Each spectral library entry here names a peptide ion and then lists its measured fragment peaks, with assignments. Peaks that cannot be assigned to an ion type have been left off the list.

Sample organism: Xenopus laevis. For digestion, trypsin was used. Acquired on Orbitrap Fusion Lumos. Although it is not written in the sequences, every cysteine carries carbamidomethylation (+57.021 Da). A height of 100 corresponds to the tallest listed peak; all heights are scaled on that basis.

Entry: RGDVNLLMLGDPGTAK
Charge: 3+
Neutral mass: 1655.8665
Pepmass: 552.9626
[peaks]
473.272	100% y_5
655.353	76% b_6
768.437	50% b_7
542.269	50% b_5
899.476	36% b_8
645.321	36% y_7
889.445	33% y_9
758.404	28% y_8
104.052	19% imm. M
627.356	16% a_6
217.137	12% internal LM-CO
871.480	7% a_8
218.149	6% y_2
455.262	6% y_5-H2O
327.166	5% internal PGTA
271.638	5% b_5++
147.113	5% y_1
245.131	5% internal LM
588.300	5% y_6
129.102	4% y_1-H2O
384.723	3% b_7++
Est. probability: 0.99

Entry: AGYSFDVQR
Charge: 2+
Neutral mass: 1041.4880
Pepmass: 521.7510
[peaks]
136.076	100% imm. Y
751.374	61% y_6
664.342	30% y_5
517.274	19% y_4
402.246	13% y_3
175.119	9% y_1
129.066	7% b_2
971.458	7% y_8
914.436	7% y_7
292.130	6% b_3
120.081	5% imm. F
303.178	4% y_2
733.366	3% y_6-H2O
308.126	3% internal GYS
477.229	2% y_8-H2O++
101.071	2% a_2
286.154	2% y_2-NH3
512.746	2% precursor-H2O++
290.115	2% internal GYS-H2O
448.716	2% y_7-H2O++
Est. probability: 0.99